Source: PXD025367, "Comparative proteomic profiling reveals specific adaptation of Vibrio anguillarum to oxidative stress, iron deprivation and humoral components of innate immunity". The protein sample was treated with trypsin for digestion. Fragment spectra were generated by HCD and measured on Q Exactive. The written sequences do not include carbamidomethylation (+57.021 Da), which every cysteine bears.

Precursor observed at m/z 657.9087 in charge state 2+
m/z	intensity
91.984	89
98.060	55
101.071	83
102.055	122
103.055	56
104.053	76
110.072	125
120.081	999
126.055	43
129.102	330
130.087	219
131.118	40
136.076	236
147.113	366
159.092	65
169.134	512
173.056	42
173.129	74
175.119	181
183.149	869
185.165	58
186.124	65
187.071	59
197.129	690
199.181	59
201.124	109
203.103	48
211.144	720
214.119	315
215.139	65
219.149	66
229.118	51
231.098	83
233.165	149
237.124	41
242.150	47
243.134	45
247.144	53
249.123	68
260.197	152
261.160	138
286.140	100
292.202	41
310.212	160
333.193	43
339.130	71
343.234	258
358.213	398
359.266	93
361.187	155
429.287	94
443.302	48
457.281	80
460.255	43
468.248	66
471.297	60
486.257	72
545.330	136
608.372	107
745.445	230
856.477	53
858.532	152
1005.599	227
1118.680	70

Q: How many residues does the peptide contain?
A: Its length is 12 residues.

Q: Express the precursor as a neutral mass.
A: 1313.803 Da; that is (m/z − 1.00728) times 2.

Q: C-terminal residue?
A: Lysine (K)

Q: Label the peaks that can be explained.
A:
- 147.113: y(1)
- 260.197: y(2)
- 359.266: y(3)
- 545.330: y(5)
- 745.445: y(7)
- 858.532: y(8)
- 1005.599: y(9)
- 1118.680: y(10)
- 608.372: y(11)++
- 197.129: b(2)
- 310.212: b(3)
- 457.281: b(4)
- 129.102: y(1)-H2O
- 130.087: y(1)-NH3
- 292.202: b(3)-H2O
- 169.134: a(2)
- 429.287: a(4)
- 173.129: internal IS-CO
- 183.149: internal PL-CO
- 187.071: internal GE
- 201.124: internal IS
- 211.144: internal PL
- 229.118: internal EV
- 233.165: internal LF-CO
- 261.160: internal LF
- 286.140: internal GEV
- 358.213: internal PLF
- 471.297: internal PLFI
- 102.055: immonium E
- 120.081: immonium F

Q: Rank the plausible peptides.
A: VPLFISIGEVIK, probability 0.99

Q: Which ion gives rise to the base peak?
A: The peak at m/z 120.081 is immonium F: the immonium ion of phenylalanine.

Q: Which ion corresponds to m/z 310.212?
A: m/z 310.212 represents b(3), namely the first 3 residues (VPL), charge 1+.

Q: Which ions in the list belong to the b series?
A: b2, b3 and b4.

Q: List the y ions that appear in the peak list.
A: y1, y2, y3, y5, y7, y8, y9, y10 and y11.